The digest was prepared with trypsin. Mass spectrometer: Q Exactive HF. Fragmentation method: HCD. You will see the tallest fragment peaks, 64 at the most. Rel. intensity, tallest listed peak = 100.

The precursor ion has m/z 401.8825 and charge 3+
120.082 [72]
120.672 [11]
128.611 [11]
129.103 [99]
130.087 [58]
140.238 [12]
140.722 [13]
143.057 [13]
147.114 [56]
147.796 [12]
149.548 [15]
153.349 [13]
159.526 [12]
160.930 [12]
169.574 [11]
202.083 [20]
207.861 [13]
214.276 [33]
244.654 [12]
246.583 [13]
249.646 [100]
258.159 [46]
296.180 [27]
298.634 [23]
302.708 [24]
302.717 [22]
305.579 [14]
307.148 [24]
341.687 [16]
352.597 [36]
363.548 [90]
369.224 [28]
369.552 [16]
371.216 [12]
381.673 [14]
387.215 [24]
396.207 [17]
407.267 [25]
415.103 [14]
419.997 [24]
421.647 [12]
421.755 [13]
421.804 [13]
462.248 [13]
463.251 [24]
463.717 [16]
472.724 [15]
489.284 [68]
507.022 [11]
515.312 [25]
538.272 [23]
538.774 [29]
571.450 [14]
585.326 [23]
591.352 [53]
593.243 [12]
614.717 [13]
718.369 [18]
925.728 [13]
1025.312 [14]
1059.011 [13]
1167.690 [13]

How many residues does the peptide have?
Residues: 9.

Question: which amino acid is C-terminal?
It is lysine (K).

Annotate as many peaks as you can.
147.11 y1 | 407.27 y3 | 591.35 y5 | 296.18 y5 2+ | 538.27 y8 2+ | 307.15 b4 2+ | 472.72 b7 2+ | 129.10 y1-H2O | 130.09 y1-NH3 | 489.28 y8-H3PO4 2+ | 258.16 b2-H2O | 515.31 b4-H3PO4 | 298.63 b4-NH3 2+ | 463.72 b7-H2O 2+ | 369.22 prec-H3PO4 3+ | 396.21 prec-NH3 3+ | 120.08 F immonium | 538.77 y8 2+ 13C

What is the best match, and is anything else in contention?
1. KFRT[Phospho]PSFLK (99%)

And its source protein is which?
Beta-adducin (ADD2, P35612), residues 708 to 716 (shared; other genes: 2).